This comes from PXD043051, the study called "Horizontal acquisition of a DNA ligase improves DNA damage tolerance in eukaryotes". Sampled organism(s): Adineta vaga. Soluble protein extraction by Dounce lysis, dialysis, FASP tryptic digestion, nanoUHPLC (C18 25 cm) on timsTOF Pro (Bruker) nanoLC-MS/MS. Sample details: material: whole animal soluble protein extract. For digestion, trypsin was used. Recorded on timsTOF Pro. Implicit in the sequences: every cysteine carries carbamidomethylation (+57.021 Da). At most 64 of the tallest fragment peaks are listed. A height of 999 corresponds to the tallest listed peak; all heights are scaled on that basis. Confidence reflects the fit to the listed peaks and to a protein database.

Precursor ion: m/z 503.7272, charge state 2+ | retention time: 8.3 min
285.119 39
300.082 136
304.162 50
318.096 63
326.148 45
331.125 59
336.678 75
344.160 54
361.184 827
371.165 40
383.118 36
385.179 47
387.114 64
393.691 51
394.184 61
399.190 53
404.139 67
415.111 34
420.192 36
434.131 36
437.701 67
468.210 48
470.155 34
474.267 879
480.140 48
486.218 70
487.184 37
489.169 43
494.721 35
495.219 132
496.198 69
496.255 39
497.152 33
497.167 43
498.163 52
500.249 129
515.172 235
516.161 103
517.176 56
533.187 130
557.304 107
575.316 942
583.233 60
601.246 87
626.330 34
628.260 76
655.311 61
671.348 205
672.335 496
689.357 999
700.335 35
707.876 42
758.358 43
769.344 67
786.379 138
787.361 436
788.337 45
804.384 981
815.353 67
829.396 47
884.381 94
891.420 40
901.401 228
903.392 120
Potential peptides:
#1 DSDNTIGER - 99%
PTMs: none; Calculated mass: 1005.4363 Da; Precursor error: +3.5 ppm; Matched intensity: 76%; Cleavages seen: 7 of 8; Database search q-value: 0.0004
Identified fragments:
| m/z | ion |
|---|---|
| 300.082 | b3-H2O+ |
| 304.162 | y2+ |
| 318.096 | b3+ |
| 331.125 | internal DNT |
| 344.160 | y3-NH3+ |
| 361.184 | y3+ |
| 393.691 | y7-H2O++ |
| 394.184 | y7-NH3++ |
| 415.111 | b4-NH3+ |
| 437.701 | y8-NH3++ |
| 474.267 | y4+ |
| 494.721 | p-H2O++ |
| 495.219 | p-NH3++ |
| 515.172 | b5-H2O+ |
| 516.161 | b5-NH3+ |
| 533.187 | b5+ |
| 557.304 | y5-H2O+ |
| 575.316 | y5+ |
| 628.260 | b6-H2O+ |
| 671.348 | y6-H2O+ |
| 672.335 | y6-NH3+ |
| 689.357 | y6+ |
| 786.379 | y7-H2O+ |
| 787.361 | y7-NH3+ |
| 804.384 | y7+ |
| 891.420 | y8+ |